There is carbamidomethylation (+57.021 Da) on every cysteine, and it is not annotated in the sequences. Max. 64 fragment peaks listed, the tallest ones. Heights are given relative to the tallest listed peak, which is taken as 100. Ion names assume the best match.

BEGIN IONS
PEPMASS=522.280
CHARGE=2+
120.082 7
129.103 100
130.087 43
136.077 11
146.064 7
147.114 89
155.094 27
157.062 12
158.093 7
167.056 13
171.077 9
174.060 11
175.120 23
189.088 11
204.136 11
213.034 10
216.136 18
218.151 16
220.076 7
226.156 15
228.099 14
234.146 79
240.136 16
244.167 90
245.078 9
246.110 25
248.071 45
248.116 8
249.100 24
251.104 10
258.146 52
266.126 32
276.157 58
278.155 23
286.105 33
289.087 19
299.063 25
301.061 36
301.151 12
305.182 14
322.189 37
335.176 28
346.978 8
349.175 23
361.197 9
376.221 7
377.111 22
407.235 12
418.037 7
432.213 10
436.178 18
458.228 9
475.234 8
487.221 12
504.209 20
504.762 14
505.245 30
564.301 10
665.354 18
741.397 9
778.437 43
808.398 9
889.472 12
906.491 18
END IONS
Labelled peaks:
ion	m/z
y1+	147.114
y2+	218.151
y3+	305.182
y4+	376.221
y6+	564.301
y7+	665.354
y8+	778.437
y9+	906.491
b2+	266.126
y1-H2O+	129.103
y1-NH3+	130.087
y9-NH3+	889.472
b2-H2O+	248.116
b2-NH3+	249.100
b3-H2O+	361.197
b8-H2O+	808.398
Best match: HQLTSTASAK 99%
Mods: none
Chemical formula: C43H74N14O16
Backbone bonds with an ion: 8 of 9
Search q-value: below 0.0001
Observed mass: 1042.545 Da

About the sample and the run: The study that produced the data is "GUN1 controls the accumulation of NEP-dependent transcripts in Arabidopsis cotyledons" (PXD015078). Taxonomy: Arabidopsis thaliana. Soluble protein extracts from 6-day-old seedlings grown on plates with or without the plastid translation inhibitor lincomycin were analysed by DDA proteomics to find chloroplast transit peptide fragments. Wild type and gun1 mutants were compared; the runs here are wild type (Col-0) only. Sample details: strain: Col-0; genotype: wild type; material: seedlings (cotyledons); treatment: lincomycin; time: 6 days after sowing; extract: soluble protein fraction. Digestion protease: trypsin. Data were collected on Q Exactive.